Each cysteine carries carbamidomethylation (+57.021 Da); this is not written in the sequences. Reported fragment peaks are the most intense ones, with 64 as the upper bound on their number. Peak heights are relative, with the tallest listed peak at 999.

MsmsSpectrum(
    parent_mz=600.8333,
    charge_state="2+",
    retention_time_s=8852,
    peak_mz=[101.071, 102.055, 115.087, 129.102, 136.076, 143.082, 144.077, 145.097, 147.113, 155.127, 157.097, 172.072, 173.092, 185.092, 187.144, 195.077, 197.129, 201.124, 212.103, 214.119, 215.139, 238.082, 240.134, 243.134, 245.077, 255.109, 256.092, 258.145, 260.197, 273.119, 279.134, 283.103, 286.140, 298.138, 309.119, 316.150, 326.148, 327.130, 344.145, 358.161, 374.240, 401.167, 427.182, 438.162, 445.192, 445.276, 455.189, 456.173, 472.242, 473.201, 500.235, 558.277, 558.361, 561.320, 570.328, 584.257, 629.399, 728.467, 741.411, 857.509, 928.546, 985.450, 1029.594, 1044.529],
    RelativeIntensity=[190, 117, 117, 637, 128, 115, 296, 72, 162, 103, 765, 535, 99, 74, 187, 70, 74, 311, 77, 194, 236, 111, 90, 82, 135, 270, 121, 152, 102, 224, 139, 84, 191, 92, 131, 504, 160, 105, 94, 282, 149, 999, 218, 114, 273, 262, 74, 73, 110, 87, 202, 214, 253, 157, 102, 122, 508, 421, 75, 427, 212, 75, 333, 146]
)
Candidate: (carb)-QTAEVALANLK (0.99)
Mods: carbamylation on the N-terminus
Chemical formula: C51H89N15O18
Precursor mass error: +0.9 ppm
Share of listed intensity explained: 43%
Cleavages seen: 10 of 10
Neutral mass: 1199.652 Da
Order not fixed by the main ion series: none
Ion assignments: 147.113 = y1, 260.197 = y2, 374.240 = y3, 445.276 = y4, 558.361 = y5, 629.399 = y6, 728.467 = y7, 857.509 = y8, 928.546 = y9, 1029.594 = y10, 172.072 = b1, 273.119 = b2, 473.201 = b4, 129.102 = y1-18, 255.109 = b2-18, 256.092 = b2-17, 326.148 = b3-18, 327.130 = b3-17, 455.189 = b4-18, 456.173 = b4-17, 144.077 = a1, 101.071 = immonium Q, 102.055 = immonium E

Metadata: The biological source of the sample is Homo sapiens. Recorded for this sample: material: cells; strain: 143B.TK- and its rho0 derivative (mixed); method: SILAC labelling, Q Exactive; silac mix: rho0 cells versus parental 143B.TK- cells. Digestion: trypsin. The method of fragmentation was HCD.